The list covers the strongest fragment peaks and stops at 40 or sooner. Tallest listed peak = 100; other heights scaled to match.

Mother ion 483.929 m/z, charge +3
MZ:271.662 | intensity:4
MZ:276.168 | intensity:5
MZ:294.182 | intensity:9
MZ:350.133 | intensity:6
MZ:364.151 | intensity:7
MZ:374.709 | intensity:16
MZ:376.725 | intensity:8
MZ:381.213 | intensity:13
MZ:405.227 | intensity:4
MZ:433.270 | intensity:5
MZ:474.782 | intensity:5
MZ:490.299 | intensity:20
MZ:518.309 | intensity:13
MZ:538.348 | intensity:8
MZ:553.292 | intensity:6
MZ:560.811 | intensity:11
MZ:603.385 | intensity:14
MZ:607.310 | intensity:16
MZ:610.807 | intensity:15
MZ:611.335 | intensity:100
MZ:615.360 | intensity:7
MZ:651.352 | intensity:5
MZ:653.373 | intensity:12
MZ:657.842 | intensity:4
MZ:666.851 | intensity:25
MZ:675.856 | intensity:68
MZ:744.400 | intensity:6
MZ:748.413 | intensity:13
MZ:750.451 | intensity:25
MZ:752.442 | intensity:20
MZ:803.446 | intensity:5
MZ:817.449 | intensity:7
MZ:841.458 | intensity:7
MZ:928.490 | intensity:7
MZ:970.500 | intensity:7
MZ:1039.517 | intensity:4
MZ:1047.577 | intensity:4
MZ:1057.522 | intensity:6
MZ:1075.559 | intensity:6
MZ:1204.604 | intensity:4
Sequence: VETFRPLPESFK (firm)
Monoisotopic mass: 1448.7664 Da
Share of listed intensity explained: 50%
Bond coverage: 7 of 11
Protein match: Myo-inositol-1-phosphate synthase (MXAN_0452, Q1DF51)
Protein positions: 171-182
Observed mass: 1448.765 Da
Cleavage: one end was not made by the enzyme
Fragment ions: [(276.168, "y2-H2O"), (294.182, "y2"), (364.151, "int. ESF"), (381.213, "y3"), (405.227, "int. TFR"), (560.811, "y9(2+)"), (607.310, "y5"), (611.335, "y10(2+)"), (666.851, "y11-H2O(2+)"), (675.856, "y11(2+)"), (817.449, "y7")]

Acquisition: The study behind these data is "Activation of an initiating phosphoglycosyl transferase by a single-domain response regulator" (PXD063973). The biological source of the sample is Myxococcus xanthus DK 1622. Digestion was done with trypsin. Data were collected with HCD fragmentation on Orbitrap Exploris 480.